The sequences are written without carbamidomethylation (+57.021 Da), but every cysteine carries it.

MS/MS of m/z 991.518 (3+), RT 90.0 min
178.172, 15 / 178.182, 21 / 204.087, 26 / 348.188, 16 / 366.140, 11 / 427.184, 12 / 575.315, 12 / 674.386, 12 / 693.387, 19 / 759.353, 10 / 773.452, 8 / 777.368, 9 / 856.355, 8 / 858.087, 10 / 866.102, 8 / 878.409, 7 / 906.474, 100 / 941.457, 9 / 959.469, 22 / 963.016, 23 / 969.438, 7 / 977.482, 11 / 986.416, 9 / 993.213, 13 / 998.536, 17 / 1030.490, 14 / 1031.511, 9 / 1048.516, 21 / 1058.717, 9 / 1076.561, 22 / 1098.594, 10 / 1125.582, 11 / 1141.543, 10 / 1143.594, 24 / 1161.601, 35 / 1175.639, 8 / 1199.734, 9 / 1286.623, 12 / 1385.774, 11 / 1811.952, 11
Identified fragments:
348.188 y(3)
427.184 internal PDVD
575.315 y(5)
674.386 y(6)
693.387 y(13)^2
759.353 b(8)-H2O
773.452 y(7)
777.368 b(8)
878.409 b(9)
906.474 y(17)^2
959.469 b(10)-H2O
963.016 y(18)^2
977.482 b(10)
998.536 y(19)^2
1048.516 b(11)
1076.561 y(10)
1098.594 y(21)^2
1143.594 b(12)-H2O
1161.601 b(12)
1175.639 y(11)
1385.774 y(13)
1811.952 y(17)
What it could be:
  ATTESTSVTVAIPDVDPLVDSTVVNISNK: probable, 90%
Monoisotopic mass: 2971.5237 Da
Matched intensity: 67%
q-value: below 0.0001
Source protein: Voltage-dependent R-type calcium channel subunit alpha-1E (Cacna1e, Q61290)
Species: Mus musculus
Neutral mass: 2971.532 Da

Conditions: The sample: organism: Mus musculus; material: brain; treatment: untreated; extract: MAX glycopeptide enrichment. Proteins were cut into peptides with trypsin. Precursors were fragmented using HCD; instrument: Orbitrap Fusion Lumos.